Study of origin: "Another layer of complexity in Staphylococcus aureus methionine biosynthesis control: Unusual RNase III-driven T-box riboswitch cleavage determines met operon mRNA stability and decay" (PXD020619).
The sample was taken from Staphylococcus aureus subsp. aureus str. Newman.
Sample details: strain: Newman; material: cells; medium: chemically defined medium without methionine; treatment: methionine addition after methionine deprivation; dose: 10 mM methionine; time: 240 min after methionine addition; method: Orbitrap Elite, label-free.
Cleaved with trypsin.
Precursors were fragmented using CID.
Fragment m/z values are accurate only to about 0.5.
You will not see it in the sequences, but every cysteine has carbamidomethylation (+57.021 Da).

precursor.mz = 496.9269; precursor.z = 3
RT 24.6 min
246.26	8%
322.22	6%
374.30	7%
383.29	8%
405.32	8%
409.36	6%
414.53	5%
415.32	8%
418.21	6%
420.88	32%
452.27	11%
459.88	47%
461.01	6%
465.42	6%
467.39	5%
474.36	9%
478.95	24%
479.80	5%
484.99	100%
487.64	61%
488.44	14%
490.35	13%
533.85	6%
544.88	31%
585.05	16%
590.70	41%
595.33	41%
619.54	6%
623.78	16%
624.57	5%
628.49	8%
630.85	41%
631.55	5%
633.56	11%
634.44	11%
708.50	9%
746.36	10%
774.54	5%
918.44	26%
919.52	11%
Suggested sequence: EVATNAGVKDVETR (prob. 99%)
Formula: C61H105N19O24; Calculated mass: 1487.7580 Da; Precursor error: +0.6 ppm; Share of listed intensity explained: 40%; Protein match: Putative universal stress protein SAV1710 (SAV1710, Q99TF3); Organism: Staphylococcus aureus
Assigned peaks:
b7++ 322.22
y6++ 374.30
b4-H2O 383.29
y3 405.32
y12+++ 420.88
y8++ 452.27
y9-H2O++ 478.95
y9++ 487.64
b11-H2O++ 533.85
y10++ 544.88
y11++ 595.33
y12++ 630.85